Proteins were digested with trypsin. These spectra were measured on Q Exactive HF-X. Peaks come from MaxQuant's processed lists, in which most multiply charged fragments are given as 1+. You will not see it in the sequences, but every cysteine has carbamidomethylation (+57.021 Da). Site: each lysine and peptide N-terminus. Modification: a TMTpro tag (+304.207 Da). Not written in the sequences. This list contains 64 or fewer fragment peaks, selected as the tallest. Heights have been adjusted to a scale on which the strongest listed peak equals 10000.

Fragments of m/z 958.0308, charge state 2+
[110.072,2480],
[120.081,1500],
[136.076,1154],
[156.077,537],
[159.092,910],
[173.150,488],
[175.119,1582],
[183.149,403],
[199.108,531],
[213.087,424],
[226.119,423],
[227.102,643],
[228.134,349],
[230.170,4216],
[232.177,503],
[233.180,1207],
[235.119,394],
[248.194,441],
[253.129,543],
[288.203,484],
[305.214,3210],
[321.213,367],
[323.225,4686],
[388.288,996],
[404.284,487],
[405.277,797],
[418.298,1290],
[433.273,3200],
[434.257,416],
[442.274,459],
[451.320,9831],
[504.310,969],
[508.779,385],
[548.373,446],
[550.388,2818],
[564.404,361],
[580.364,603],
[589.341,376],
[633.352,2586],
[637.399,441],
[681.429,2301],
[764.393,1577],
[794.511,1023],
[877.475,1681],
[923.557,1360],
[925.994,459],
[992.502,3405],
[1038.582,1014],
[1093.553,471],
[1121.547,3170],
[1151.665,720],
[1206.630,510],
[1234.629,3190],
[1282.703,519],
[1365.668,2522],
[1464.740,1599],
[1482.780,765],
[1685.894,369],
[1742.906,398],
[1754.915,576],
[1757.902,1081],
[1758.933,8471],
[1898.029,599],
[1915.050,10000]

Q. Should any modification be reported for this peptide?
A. No, none to report.

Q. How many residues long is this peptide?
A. 11 residues long.

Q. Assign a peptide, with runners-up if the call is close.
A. {"QAEMLDELMVK": "99%"}

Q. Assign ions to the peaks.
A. 1915.05 is precursor | 451.32 is y_1 | 992.50 is b_6 | 305.21 is cleaved tag | 433.27 is b_1 | 1234.63 is b_8 | 1121.55 is b_7 | 550.39 is y_2 | 633.35 is b_3 | 1365.67 is b_9 | 681.43 is y_3 | 877.48 is b_5 | 1464.74 is b_10 | 764.39 is b_4 | 923.56 is y_5 | 794.51 is y_4 | 1038.58 is y_6 | 504.31 is b_2 | 405.28 is a_1 | 1482.78 is y_10 | 1151.67 is y_7 | 1282.70 is y_8 | 1206.63 is a_8 | 1093.55 is a_7